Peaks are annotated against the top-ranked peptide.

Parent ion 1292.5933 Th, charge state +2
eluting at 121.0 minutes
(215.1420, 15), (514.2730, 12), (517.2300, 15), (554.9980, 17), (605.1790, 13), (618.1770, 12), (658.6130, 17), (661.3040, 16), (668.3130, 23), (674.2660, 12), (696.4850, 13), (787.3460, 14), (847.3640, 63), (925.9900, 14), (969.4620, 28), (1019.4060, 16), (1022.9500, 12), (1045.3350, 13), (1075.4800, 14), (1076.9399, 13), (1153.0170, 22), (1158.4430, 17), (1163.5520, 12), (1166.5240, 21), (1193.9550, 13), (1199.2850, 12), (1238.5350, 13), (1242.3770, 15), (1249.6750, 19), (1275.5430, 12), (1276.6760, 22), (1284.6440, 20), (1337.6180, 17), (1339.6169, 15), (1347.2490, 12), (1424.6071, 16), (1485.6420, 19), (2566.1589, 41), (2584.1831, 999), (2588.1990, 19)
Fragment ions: {"y7": 847.3640, "y9 +DI": 1075.4800, "y10 +Y": 1238.5350, "y11 +V": 1337.6180, "b10-18": 969.4620, "parent": 2584.1831}
Possible peptides:
1) SIVVDGEEASLM[Oxidation]VYDIWEQDGGR - 60%
2) none of these - 40%
Neutral mass: 2583.172 Da

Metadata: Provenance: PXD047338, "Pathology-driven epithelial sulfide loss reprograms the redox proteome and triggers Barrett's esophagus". The specimen is from Homo sapiens. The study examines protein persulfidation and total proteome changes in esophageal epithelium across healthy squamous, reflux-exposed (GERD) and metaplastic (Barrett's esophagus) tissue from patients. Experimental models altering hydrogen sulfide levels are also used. Sample details: material: esophageal biopsy. Proteolytic enzyme: trypsin. The instrument in this experiment was timsTOF Pro 2.